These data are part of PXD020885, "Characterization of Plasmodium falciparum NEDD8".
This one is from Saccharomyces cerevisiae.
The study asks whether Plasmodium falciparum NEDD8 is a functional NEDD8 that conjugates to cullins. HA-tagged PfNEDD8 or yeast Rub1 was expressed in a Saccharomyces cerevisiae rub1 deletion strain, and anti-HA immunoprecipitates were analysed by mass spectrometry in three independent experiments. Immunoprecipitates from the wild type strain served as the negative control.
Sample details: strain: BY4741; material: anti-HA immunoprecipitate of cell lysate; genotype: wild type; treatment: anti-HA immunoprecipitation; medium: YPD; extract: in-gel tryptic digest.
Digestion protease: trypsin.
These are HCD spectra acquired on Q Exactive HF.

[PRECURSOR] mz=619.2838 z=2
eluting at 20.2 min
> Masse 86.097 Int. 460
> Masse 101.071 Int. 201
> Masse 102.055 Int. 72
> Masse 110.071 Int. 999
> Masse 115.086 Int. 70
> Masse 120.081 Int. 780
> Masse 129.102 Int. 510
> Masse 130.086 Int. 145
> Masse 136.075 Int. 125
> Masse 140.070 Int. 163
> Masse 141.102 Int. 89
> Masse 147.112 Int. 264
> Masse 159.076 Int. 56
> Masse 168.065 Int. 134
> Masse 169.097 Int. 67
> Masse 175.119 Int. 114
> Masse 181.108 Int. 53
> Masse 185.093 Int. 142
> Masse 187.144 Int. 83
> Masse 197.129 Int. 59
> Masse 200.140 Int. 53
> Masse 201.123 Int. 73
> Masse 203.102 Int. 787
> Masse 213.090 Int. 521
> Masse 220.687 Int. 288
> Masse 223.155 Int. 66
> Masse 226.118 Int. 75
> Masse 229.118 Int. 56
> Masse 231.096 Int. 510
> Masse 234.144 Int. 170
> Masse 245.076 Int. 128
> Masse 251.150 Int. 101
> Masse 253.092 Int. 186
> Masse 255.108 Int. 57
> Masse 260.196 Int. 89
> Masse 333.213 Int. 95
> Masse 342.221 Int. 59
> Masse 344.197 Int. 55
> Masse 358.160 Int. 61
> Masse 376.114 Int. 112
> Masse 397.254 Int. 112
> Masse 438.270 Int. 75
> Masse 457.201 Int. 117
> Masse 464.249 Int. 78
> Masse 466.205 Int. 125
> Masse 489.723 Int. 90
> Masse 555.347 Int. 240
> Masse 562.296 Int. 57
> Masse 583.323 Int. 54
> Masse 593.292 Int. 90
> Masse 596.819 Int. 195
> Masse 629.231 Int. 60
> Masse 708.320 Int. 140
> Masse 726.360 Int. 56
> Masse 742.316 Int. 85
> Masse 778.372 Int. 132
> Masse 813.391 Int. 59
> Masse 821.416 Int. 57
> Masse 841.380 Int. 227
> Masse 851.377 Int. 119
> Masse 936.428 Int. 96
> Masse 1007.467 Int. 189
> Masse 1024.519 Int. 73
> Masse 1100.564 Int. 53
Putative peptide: TEADIDEMVSK [99%]
Molecular formula: C50H84N12O22S
Error: -1.1 ppm
Intensity explained: 35%
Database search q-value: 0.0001
Order taken from the database: T1-E2, D4-I5
Peak labels: 147.112 -> y1, 234.144 -> y2, 333.213 -> y3, 464.249 -> y4, 593.292 -> y5, 708.320 -> y6, 936.428 -> y8, 1007.467 -> y9, 231.096 -> b2, 129.102 -> y1-H2O, 130.086 -> y1-NH3, 203.102 -> a2, 358.160 -> int IDE, 376.114 -> int DEM, 86.097 -> L/I immonium, 102.055 -> E immonium